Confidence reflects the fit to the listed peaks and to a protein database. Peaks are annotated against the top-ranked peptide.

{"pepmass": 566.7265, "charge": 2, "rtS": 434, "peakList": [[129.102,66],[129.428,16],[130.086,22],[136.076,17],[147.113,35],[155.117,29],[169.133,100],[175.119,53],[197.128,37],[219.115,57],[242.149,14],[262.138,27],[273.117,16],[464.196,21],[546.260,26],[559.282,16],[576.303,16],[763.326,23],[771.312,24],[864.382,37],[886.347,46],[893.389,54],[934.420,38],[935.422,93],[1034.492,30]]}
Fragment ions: 129.102 (y1-18); 130.086 (y1-17); 136.076 (Y immonium); 147.113 (y1); 219.115 (a2); 262.138 (y2); 464.196 (y4); 771.312 (y7); 886.347 (y8)
First choice: M[+15.9949]VDGSYSDDK
Probability correct: 0.99
Other possibilities: none
Modified residues: oxidation on M1
Monoisotopic mass: 1131.4390 Da
Mass error: -0.5 ppm
Cleavages seen: 5 of 9
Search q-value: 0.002
Residues whose order the peaks leave open: M1-V2, G4-Y6, S7-D8

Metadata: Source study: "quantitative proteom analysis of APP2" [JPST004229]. The sample under study is from Arabidopsis thaliana. Proteins were subjected to digestion with trypsin. The peptide ions were fragmented by HCD; the mass spectrometer was Orbitrap Exploris 480.